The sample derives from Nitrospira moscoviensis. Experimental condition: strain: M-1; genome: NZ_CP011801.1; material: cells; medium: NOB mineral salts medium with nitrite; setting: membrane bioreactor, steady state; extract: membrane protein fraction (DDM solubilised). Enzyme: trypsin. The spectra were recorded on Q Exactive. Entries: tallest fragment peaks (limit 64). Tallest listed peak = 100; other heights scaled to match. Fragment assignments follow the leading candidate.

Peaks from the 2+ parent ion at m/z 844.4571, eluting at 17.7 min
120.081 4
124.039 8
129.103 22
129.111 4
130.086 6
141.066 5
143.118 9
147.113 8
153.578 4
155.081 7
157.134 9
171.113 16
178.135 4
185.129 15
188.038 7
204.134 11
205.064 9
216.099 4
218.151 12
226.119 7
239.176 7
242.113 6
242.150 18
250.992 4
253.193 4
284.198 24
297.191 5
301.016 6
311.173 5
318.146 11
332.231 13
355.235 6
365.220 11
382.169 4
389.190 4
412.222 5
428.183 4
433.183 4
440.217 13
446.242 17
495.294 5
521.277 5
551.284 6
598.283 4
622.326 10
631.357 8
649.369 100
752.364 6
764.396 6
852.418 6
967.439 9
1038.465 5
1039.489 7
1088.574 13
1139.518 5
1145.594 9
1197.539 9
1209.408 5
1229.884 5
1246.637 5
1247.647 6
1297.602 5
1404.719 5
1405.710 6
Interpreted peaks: 147.113 -> y1, 204.134 -> y2, 332.231 -> y3, 495.294 -> y4, 649.369 -> y6, 764.396 -> y7, 1088.574 -> y10, 1145.594 -> y11, 1246.637 -> y12, 1404.719 -> y14, 171.113 -> b2, 284.198 -> b3, 355.235 -> b4, 129.103 -> y1-H2O, 130.086 -> y1-NH3, 143.118 -> a2, 318.146 -> PGY internal, 440.217 -> PQVD internal, 446.242 -> PGYK internal, 1247.647 -> y12 iso1
Best match: GLIASTGPQVDPGYKGK - 0.99
Formula: C75H122N20O24; Precursor mass error: +3.3 ppm; Share of listed intensity explained: 51%; Bond coverage: 12 of 16; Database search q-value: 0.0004; Species: Nitrospira moscoviensis; Order not fixed by the main ion series: G1-L2, P8-V10, P12-G13
Probable second peptide in the scan: LAGM(+15.99)TGTADTEAGEFAK [z=2] - 185.129 -> b2, 218.151 -> y2, 242.150 -> b3, 365.220 -> y3, 551.284 -> y5, 967.439 -> y9, 1139.518 -> y11, 1297.602 -> y13